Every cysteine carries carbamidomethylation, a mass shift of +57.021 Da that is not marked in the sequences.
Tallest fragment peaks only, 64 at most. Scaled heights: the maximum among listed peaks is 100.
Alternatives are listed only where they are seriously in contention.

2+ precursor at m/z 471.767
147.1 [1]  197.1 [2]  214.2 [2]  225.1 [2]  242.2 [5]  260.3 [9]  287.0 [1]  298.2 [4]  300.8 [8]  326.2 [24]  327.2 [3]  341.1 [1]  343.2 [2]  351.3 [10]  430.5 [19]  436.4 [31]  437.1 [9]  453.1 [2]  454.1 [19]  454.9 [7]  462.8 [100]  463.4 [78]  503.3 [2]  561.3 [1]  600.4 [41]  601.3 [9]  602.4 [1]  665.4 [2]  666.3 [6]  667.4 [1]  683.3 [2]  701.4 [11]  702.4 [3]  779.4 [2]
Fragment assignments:
147.1  y1
214.2  a2
225.1  b2-NH3
260.3  y2
300.8  y5^2+
326.2  b3-NH3
343.2  b3
351.3  y6^2+
462.8  precursor-H2O^2+
600.4  y5
601.3  y5 isotope
665.4  b6-H2O
666.3  b6-NH3
667.4  b6-NH3 isotope
701.4  y6
702.4  y6 isotope
779.4  b7-NH3
Interpretation: QLTPNEIK (probable)
Modified residues: none | Theoretical neutral mass: 941.5182 Da | Matched intensity: 55% | Cleavages seen: 4 of 7 | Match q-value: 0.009 | Source protein: SWI/SNF global transcription activator complex subunit SWP82 (SWP82, P43554) | Species: Saccharomyces cerevisiae | Observed mass: 941.519 Da

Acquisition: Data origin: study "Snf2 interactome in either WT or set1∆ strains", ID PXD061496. The sample derives from Saccharomyces cerevisiae. The study asks whether the histone H3K4 methyltransferase complex SET1C/COMPASS interacts with and methylates the SWI/SNF remodeler subunit Snf2 in vivo. GFP-tagged Snf2 was affinity-purified with GFP nanobodies from wild-type and set1 deletion yeast strains (three biological replicates each, plus untagged controls), and co-purifying proteins and modifications were identified by LC-MS/MS. Recorded for this sample: material: Snf2-GFP affinity purification; extract: GFP nanobody pull-down, in-gel trypsin digest. The protein sample was treated with trypsin for digestion. Instrument used: Orbitrap Fusion. The fragment scans are low resolution (about ±0.5 m/z).